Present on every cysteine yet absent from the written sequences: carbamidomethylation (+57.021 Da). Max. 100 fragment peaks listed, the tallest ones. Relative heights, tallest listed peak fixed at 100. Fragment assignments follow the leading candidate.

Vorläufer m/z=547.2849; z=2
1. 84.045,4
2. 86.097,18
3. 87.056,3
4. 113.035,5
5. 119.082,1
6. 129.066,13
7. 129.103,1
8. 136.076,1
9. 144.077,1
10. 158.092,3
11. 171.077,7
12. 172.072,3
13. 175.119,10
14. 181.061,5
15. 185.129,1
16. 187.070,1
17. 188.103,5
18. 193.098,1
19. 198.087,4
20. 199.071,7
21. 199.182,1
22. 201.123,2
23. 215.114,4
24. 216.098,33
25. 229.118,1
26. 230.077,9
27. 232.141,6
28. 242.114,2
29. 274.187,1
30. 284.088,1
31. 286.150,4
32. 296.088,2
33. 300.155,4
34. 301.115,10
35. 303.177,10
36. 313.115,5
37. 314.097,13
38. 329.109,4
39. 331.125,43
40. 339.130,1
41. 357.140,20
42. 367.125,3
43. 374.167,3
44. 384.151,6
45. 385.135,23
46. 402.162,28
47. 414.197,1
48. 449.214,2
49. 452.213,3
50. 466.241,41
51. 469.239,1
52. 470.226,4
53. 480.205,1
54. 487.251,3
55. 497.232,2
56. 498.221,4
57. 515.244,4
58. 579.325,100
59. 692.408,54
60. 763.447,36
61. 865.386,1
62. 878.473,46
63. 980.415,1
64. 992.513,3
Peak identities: 175.119 is y_1, 232.141 is y_2, 303.177 is y_3, 466.241 is y_4, 579.325 is y_5, 692.408 is y_6, 763.447 is y_7, 878.473 is y_8, 992.513 is y_9, 216.098 is b_2, 331.125 is b_3, 402.162 is b_4, 515.244 is b_5, 158.092 is y_1-NH3, 215.114 is y_2-NH3, 286.150 is y_3-NH3, 449.214 is y_4-NH3, 198.087 is b_2-H2O, 199.071 is b_2-NH3, 313.115 is b_3-H2O, 314.097 is b_3-NH3, 384.151 is b_4-H2O, 385.135 is b_4-NH3, 497.232 is b_5-H2O, 498.221 is b_5-NH3, 188.103 is a_2, 374.167 is a_4, 487.251 is a_5, 129.066 is AG internal, 185.129 is AI internal, 187.070 is DA internal, 230.077 is ND internal, 300.155 is DAI internal, 301.115 is NDA internal, 414.197 is NDAI internal, 86.097 is Imm-L/I, 87.056 is Imm-N, 136.076 is Imm-Y
First choice: TNDAIIYAGR
Certainty: firm
Lower-ranked matches: -
Modified residues: none | Formula: C47H76N14O16 | Precursor mass error: -1.0 ppm | Observed mass: 1092.555 Da

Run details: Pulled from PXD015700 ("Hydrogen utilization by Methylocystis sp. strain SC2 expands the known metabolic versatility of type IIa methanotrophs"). In terms of species, the sample is from Methylocystis hydrogenophila. The sample: strain: SC2; material: cells. Protease used: trypsin. Instrument for these spectra: Q Exactive.